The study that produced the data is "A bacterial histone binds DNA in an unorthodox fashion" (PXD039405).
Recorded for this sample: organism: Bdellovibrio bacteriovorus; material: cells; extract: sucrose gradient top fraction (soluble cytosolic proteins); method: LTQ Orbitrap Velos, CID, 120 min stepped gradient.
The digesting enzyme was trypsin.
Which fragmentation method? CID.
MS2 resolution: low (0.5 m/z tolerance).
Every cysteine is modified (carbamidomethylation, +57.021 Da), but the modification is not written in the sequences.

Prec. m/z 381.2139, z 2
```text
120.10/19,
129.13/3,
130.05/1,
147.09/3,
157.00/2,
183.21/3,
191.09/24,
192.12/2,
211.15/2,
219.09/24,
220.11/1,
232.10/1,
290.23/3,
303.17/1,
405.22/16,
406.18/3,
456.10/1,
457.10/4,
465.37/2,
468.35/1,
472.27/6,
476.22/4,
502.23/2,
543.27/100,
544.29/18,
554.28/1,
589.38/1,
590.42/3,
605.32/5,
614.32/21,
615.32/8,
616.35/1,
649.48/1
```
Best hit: FAADPIK
Chance of being right: 0.99
Other possibilities: none
Theoretical neutral mass: 760.4119 Da | Intensity explained: 81% | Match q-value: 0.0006 | Source protein: Transcription antitermination protein NusB (nusB, Q6MNX9) | Observed mass: 760.413 Da
Explained peaks: 147.09 [y1]; 472.27 [y4]; 543.27 [y5]; 614.32 [y6]; 219.09 [b2]; 290.23 [b3]; 405.22 [b4]; 502.23 [b5]; 615.32 [b6]; 129.13 [y1-H2O]; 191.09 [a2]; 406.18 [b4 M+1]; 544.29 [y5 M+1]; 616.35 [b6 M+1]